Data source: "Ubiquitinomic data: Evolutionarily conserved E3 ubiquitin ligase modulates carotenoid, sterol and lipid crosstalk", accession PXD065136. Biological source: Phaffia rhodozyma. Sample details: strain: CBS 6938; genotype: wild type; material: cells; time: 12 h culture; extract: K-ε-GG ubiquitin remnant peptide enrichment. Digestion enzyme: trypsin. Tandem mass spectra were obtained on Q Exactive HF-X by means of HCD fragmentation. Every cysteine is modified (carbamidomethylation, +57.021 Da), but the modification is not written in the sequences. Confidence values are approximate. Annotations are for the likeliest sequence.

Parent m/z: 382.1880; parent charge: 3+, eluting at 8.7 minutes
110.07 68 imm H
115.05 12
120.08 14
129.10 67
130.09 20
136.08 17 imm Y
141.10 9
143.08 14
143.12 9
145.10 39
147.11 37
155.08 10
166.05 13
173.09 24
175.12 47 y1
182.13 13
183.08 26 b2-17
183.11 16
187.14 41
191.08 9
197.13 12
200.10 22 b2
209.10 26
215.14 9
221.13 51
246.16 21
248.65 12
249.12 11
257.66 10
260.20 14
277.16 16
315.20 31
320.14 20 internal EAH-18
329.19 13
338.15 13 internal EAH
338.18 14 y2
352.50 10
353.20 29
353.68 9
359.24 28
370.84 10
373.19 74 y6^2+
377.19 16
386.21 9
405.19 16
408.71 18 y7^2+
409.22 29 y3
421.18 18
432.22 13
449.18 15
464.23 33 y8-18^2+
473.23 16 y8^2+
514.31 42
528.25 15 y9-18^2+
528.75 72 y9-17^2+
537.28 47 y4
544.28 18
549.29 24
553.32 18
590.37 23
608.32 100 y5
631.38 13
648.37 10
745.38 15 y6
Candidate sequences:
#1 AQEAHAQAYR	very high, 99%
Formula: C48H73N17O16 | Precursor mass error: +0.0 ppm | Protein: Na /dicarboxylate, Na /tricarboxylate and phosphate transporters (A0A0F7SPD6) | Position in protein: 124-133 | Neutral mass: 1143.542 Da | Order not fixed by the main ion series: A1-Q2